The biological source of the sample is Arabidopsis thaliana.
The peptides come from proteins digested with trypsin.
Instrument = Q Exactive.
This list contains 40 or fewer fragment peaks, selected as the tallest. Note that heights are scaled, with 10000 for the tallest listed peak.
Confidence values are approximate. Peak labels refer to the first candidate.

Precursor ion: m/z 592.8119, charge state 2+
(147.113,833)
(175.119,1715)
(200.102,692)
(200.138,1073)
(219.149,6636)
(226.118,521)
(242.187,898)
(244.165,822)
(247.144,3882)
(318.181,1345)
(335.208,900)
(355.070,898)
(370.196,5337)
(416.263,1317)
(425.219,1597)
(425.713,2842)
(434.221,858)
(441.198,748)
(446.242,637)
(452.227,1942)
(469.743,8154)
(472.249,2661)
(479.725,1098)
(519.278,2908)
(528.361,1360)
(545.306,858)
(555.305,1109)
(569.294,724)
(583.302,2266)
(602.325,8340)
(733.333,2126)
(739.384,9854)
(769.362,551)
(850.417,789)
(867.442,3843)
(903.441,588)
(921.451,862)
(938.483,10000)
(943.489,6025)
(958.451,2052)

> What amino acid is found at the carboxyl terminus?
Arginine, R.

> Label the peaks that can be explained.
175.119 → y1
200.102 → internal-AQ
219.149 → a2
247.144 → b2
318.181 → b3
370.196 → y6^2+
416.263 → y3
425.219 → y7-H2O^2+
425.713 → y7-NH3^2+
434.221 → y7^2+
446.242 → b4
469.743 → y8^2+
519.278 → y9^2+
545.306 → y4
555.305 → a5
583.302 → b5
602.325 → y5
739.384 → y6
769.362 → b7
850.417 → y7-NH3
867.442 → y7
921.451 → y8-NH3
938.483 → y8

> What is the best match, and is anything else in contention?
FVAQHGELQR
Probability: 0.99

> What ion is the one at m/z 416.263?
Ion y3 is the peak at m/z 416.263: the last 3 residues (LQR), charge 1+.

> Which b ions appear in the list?
b2, b3, b4, b5 and b7.

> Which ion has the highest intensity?
Identity of m/z 938.483: y8 - the last 8 residues (AQHGELQR), charge 1+.